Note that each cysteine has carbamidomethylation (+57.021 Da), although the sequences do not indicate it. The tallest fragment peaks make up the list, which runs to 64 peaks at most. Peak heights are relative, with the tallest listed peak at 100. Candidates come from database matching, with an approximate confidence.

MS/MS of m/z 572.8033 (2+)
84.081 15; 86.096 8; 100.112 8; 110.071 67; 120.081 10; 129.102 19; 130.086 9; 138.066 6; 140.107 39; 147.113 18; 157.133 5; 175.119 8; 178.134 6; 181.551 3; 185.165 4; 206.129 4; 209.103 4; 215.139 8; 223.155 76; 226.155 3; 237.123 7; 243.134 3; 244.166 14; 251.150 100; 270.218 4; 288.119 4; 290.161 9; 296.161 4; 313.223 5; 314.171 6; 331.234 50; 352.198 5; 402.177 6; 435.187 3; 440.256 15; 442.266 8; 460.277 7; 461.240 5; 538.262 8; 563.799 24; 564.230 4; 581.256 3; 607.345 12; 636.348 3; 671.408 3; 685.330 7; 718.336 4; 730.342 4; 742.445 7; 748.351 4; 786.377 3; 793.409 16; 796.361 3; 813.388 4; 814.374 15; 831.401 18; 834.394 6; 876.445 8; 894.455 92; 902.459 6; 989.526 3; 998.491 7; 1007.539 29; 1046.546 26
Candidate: HLTGEFEK(prop)K [very likely, 90%]
Calculated monoisotopic mass: 1143.5924 Da | Share of listed intensity explained: 73% | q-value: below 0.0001 | Protein: GTP-binding nuclear protein Ran (RAN, P62826)
Labelled peaks:
147.113 y1
331.234 y2
460.277 y3
607.345 y4
793.409 y6
894.455 y7
1007.539 y8
251.150 b2
352.198 b3
538.262 b5
685.330 b6
814.374 b7
998.491 b8
129.102 y1-H2O
130.086 y1-NH3
313.223 y2-H2O
442.266 y3-H2O
876.445 y7-H2O
989.526 y8-H2O
796.361 b7-H2O
223.155 a2
786.377 a7
563.799 precursor-H2O^2
215.139 internal LT
288.119 internal TGE
296.161 internal EK(prop)-H2O
314.171 internal EK(prop)
435.187 internal TGEF
461.240 internal FEK(prop)
84.081 immonium K-NH3
86.096 immonium L/I
110.071 immonium H
120.081 immonium F

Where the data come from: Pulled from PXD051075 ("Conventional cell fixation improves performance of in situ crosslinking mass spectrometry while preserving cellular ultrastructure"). Species in the dataset: Escherichia coli and Homo sapiens. The digestion used trypsin. Fragmentation was carried out by HCD, with Orbitrap Eclipse as the instrument.